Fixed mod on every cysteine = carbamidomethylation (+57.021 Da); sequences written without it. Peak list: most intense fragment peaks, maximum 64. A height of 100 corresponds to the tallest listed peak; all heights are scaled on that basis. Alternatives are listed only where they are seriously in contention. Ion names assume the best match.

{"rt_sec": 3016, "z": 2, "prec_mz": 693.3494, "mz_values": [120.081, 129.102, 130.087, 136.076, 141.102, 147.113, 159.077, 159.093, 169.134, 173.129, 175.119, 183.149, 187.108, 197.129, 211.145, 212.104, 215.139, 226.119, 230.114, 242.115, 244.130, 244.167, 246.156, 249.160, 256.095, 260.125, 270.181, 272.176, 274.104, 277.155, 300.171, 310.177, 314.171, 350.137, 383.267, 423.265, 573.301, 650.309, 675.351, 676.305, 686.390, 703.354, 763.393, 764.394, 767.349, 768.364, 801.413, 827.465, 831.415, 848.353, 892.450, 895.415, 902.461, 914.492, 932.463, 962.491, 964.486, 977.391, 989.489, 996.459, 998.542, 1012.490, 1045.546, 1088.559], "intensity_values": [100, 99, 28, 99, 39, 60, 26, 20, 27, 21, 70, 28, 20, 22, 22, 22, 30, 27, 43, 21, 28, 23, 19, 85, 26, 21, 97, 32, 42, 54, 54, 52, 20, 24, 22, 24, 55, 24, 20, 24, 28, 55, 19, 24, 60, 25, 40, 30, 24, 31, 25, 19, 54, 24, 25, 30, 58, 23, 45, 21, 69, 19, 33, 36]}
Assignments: 136.08 (imm. Y), 175.12 (y(1)), 246.16 (y(2)), 249.16 (a(2)), 277.16 (b(2)), 703.35 (y(6)-CH4SO), 767.35 (y(6)), 831.42 (y(7)-CH4SO), 895.42 (y(7)), 932.46 (y(8)-CH4SO), 996.46 (y(8)), 1045.55 (y(9)-CH4SO)
Likeliest peptide: YILTQPNM(+15.99)YAR
How sure: almost certain
Elemental formula: C62H96N16O18S; Precursor mass error: +2.4 ppm; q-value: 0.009

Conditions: The biological source of the sample is Sporothrix sp. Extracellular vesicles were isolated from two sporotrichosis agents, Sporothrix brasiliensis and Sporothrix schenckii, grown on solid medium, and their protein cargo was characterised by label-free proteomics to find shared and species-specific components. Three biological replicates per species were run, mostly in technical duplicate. Digestion: trypsin. The fragmentation method was HCD, and the measurements were made on Orbitrap Exploris 480.